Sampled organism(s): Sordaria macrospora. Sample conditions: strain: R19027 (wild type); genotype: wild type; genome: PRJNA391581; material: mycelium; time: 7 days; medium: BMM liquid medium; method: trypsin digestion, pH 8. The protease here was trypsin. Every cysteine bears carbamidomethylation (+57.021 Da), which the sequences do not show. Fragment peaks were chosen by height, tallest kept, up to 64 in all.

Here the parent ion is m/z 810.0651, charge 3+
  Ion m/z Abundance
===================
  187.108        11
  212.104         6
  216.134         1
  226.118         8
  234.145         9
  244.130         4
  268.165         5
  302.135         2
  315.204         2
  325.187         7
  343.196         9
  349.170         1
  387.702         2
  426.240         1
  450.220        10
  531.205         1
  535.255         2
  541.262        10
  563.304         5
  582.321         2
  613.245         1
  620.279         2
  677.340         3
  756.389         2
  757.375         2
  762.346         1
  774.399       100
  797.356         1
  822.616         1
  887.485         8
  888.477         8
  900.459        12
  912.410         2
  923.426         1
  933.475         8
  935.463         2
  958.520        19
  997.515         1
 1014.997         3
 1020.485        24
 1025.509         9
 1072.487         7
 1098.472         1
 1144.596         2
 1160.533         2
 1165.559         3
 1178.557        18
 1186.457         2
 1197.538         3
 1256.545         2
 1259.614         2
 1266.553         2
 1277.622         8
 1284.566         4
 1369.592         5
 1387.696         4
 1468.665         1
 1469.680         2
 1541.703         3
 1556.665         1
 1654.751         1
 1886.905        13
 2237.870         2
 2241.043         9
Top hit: VSVDNDPERANSWAIPNITDSK
Confidence: 0.99
PTMs: none
Calculated mass: 2427.1666 Da
Mass error: +2.8 ppm
Bonds covered: 11 of 21
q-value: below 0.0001
Order taken from the database: V1-S2, V3-N11, S21-K22
Annotation: 234.145 y2; 349.170 y3; 450.220 y4; 563.304 y5; 677.340 y6; 774.399 y7; 387.702 y7^2; 887.485 y8; 958.520 y9; 1144.596 y10; 187.108 b2; 1197.538 b11; 1284.566 b12; 1541.703 b14; 216.134 y2-18; 756.389 y7-18; 757.375 y7-17; 268.165 b3-18; 613.245 b6-17; 1266.553 b12-18; 762.346 b14-18^2; 212.104 internal PN; 302.135 internal SVD; 325.187 internal IPN; 541.262 internal PNITD
Apparently also in the isolation window: GSVVVGTPGTVMDLCK (2+), giving 244.130 b3; 343.196 b4; 535.255 y4; 923.426 y8; 1020.485 y9; 1178.557 y11; 1277.622 y12